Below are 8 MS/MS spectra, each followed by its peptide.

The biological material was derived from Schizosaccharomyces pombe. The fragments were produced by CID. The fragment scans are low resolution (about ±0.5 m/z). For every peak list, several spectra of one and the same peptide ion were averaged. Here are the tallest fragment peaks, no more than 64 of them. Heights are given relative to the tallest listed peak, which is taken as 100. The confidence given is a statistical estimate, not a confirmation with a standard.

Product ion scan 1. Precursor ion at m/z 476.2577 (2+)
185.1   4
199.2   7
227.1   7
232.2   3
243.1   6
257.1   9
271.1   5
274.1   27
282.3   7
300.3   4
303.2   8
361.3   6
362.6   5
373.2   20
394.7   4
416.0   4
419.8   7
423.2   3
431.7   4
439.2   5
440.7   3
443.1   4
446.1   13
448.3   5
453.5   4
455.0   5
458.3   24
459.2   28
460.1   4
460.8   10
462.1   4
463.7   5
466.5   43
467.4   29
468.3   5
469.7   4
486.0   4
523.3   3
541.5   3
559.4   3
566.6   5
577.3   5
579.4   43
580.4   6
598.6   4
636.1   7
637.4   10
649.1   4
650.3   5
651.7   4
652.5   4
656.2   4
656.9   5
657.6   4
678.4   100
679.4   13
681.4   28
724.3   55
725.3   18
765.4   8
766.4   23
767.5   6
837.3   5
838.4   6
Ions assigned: 678.4 = y(6), 579.4 = y(5), 274.1 = b(2), 458.3 = a(4), 373.2 = b(3), 679.4 = y(6)+i, 257.1 = b(2)-NH3, 303.2 = y(3), 838.4 = y(7), 580.4 = y(5)+i, 232.2 = y(2)
Ranked matches: {"IC(cam)VLYAGR": "confident, 99%"}
Modified residues: carbamidomethylation on C2
Formula: C42H70N12O11S
Taxon: Schizosaccharomyces pombe

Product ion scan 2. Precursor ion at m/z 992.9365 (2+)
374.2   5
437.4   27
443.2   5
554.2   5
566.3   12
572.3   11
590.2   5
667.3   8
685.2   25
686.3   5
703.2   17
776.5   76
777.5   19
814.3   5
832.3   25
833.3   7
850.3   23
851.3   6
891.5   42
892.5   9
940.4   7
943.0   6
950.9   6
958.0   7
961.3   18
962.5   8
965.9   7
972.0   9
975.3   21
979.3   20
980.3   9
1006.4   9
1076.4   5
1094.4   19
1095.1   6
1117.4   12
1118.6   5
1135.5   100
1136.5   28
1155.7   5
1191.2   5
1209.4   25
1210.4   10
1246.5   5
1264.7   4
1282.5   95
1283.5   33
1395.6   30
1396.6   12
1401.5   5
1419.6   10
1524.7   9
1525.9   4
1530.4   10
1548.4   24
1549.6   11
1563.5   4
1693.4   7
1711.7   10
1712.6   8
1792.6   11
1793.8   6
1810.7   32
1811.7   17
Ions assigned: 1135.5 = y(9), 1282.5 = y(10), 776.5 = y(6), 891.5 = y(7), 1283.5 = y(10)+i, 1810.7 = b(15), 1395.6 = y(11), 1136.5 = y(9)+i, 437.4 = y(3), 832.3 = b(7)-H2O, 1209.4 = b(10), 685.2 = b(6)-H2O, 850.3 = b(7), 979.3 = b(8), 777.5 = y(6)+i, 1094.4 = b(9), 961.3 = b(8)-H2O, 1811.7 = b(15)+i, 703.2 = b(6), 1117.4 = y(9)-H2O, 566.3 = y(4), 1396.6 = y(11)+i, 1711.7 = b(14), 1419.6 = b(12), 1210.4 = b(10)+i, 892.5 = y(7)+i, 1524.7 = y(12), 980.3 = b(8)+i, 1006.4 = y(8), 1712.6 = b(14)+i, 851.3 = b(7)+i, 1076.4 = b(9)-H2O, 686.3 = b(6)-H2O+i, 590.2 = b(5), 443.2 = b(4)-H2O, 1118.6 = y(9)-H2O+i, 1401.5 = b(12)-H2O
Ranked matches: {"ESDEELFEDDPLEYVR": "confident, 99%"}
Modified residues: none
Formula: C86H125N19O35
Taxon: Schizosaccharomyces pombe

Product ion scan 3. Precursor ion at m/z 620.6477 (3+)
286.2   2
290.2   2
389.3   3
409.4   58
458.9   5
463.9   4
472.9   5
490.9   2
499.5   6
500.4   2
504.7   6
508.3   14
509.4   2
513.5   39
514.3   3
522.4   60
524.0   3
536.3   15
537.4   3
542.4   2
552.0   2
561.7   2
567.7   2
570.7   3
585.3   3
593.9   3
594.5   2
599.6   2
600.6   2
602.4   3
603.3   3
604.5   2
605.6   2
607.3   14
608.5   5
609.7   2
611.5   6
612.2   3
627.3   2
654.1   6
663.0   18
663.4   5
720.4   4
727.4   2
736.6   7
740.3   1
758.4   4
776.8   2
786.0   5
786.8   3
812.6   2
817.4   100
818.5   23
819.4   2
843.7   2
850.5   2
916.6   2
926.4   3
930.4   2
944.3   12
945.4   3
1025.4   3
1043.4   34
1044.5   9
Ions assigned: 817.4 = y(7), 522.4 = b(9)^2, 409.4 = y(7)^2, 513.5 = b(9)-H2O^2, 1043.4 = b(9), 818.5 = y(7)+i, 663.0 = b(12)^2, 536.3 = y(4), 607.3 = y(5), 944.3 = b(8), 1044.5 = b(9)+i, 472.9 = b(8)^2, 786.0 = b(14)^2, 458.9 = y(8)^2, 758.4 = b(6), 720.4 = y(6), 389.3 = y(3), 945.4 = b(8)+i, 926.4 = b(8)-H2O, 570.7 = b(10)^2, 537.4 = y(4)+i, 552.0 = y(10)^2
Ranked matches: {"EHNYTIGEVPIAFVDR": "confident, 99%"}
Modified residues: none
Formula: C84H126N22O26
Taxon: Schizosaccharomyces pombe

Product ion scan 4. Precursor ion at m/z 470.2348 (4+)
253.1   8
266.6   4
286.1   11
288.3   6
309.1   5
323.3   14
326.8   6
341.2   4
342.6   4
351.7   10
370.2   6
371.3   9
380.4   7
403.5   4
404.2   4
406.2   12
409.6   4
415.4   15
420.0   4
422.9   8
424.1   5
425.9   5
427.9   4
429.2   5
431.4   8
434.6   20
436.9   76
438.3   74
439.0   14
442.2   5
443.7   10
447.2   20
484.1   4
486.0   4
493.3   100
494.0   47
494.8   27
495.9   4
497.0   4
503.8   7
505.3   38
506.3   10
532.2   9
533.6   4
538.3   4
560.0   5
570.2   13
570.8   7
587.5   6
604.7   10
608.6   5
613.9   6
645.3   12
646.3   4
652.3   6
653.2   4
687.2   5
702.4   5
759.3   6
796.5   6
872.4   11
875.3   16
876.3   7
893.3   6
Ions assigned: 493.3 = b(10)^2, 436.9 = b(9)^2, 438.3 = y(9)-H2O^2, 505.3 = y(5), 447.2 = y(9)^2, 323.3 = b(6)^2, 570.2 = b(12)^2, 645.3 = b(6), 872.4 = b(9), 506.3 = y(5)+i, 604.7 = b(13)-H2O^2, 351.7 = b(7)^2, 532.2 = b(5), 503.8 = y(10)^2, 652.3 = y(6), 613.9 = b(13)^2, 893.3 = y(9), 759.3 = b(8), 702.4 = b(7), 646.3 = b(6)+i
Ranked matches: {"AHHADIGGILPGSM(ox)PSSSK": "confident, 99%"}
Modified residues: oxidation on M14
Formula: C79H128N24O27S
Taxon: Schizosaccharomyces pombe

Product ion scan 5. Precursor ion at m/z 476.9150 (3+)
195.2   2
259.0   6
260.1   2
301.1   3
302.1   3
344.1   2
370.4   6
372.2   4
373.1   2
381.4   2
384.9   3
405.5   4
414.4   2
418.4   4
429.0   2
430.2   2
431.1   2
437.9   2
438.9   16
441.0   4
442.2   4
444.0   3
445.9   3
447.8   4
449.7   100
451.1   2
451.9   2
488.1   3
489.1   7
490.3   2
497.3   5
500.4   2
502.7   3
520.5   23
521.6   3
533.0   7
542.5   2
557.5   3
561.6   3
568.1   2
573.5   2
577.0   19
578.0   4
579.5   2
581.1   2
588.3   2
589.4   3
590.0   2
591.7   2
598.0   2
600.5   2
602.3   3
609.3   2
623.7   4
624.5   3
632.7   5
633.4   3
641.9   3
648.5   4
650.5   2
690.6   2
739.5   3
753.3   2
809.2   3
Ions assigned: 520.5 = y(9)^2, 577.0 = y(10)^2, 438.9 = y(8)^2, 418.4 = y(4), 739.5 = y(7), 602.3 = y(6)
Ranked matches: {"EM(ox)IYHHLAALSK": "confident, 99%"}
Modified residues: oxidation on M2
Formula: C64H101N17O18S
Taxon: Schizosaccharomyces pombe

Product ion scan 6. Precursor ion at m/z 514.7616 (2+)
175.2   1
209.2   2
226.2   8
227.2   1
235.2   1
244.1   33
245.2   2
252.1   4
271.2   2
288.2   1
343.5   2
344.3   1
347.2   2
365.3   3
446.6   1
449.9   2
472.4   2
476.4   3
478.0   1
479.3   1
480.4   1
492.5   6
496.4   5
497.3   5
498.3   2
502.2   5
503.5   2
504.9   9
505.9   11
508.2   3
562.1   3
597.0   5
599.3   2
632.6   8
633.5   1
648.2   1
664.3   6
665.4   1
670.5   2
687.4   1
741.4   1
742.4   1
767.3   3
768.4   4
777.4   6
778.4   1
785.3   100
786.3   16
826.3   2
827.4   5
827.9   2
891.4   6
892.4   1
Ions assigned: 785.3 = b(7), 244.1 = y(2), 786.3 = b(7)+i, 505.9 = prec-H2O^2, 226.2 = y(2)-H2O, 891.4 = y(8), 777.4 = y(7), 664.3 = y(6), 252.1 = b(2), 768.4 = b(7)-NH3, 767.3 = b(7)-H2O, 365.3 = b(3), 599.3 = b(5), 347.2 = b(3)-H2O, 665.4 = y(6)+i, 892.4 = y(8)+i, 778.4 = y(7)+i
Ranked matches: {"HNISFADPK": "confident, 99%"}
Modified residues: none
Formula: C46H69N13O14
Taxon: Schizosaccharomyces pombe

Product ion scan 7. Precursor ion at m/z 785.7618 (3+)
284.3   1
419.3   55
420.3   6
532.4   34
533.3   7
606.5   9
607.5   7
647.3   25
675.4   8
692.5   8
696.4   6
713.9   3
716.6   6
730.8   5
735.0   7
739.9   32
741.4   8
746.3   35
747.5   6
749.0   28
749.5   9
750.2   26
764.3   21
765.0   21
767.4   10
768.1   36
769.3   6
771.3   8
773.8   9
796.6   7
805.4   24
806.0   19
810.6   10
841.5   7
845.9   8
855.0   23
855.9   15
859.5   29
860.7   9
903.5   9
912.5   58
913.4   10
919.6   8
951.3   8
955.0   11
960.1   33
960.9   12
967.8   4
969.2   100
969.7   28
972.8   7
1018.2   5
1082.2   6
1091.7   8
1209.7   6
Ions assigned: 969.2 = b(19)^2, 912.5 = b(18)^2, 419.3 = y(3), 746.3 = y(6), 532.4 = y(4), 960.1 = b(19)-H2O^2, 739.9 = b(15)-H2O^2, 859.5 = y(7), 749.0 = b(15)^2, 647.3 = y(5), 805.4 = b(16)^2, 855.0 = b(17)^2, 903.5 = b(18)-H2O^2, 692.5 = b(14)^2, 845.9 = b(17)-H2O^2, 841.5 = y(7)-H2O, 796.6 = b(16)-H2O^2, 533.3 = y(4)+i, 972.8 = y(8), 1082.2 = b(21)-H2O^2, 420.3 = y(3)+i, 1209.7 = b(12)
Ranked matches: {"ASALYHPAADVISSLIVDLPFR": "probable, 90%"}
Modified residues: none
Formula: C109H171N27O31
Taxon: Schizosaccharomyces pombe

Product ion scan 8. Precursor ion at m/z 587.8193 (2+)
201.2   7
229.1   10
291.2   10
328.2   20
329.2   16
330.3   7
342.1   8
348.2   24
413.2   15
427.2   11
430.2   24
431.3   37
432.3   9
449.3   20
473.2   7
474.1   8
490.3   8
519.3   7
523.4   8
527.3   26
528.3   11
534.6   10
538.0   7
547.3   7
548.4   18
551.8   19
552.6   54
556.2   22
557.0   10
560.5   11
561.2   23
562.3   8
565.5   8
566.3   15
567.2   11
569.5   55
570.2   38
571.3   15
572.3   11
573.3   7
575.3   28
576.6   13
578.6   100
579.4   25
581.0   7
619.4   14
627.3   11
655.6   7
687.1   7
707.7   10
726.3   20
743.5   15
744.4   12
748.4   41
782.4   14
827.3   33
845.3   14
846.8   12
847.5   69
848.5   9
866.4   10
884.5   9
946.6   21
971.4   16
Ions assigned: 578.6 = prec-H2O^2, 847.5 = y(9), 748.4 = y(8), 827.3 = b(8), 348.2 = y(4), 556.2 = b(5), 946.6 = y(10), 449.3 = y(5), 726.3 = b(7), 328.2 = b(3), 548.4 = y(6), 971.4 = b(10), 619.4 = y(7), 627.3 = b(6), 427.2 = b(4), 291.2 = y(3), 866.4 = b(9)-H2O, 229.1 = b(2), 884.5 = b(9), 848.5 = y(9)+i, 201.2 = a(2)
Ranked matches: {"DLVVEAVTGSGK": "confident, 99%"}
Modified residues: none
Formula: C50H87N13O19
Taxon: Schizosaccharomyces pombe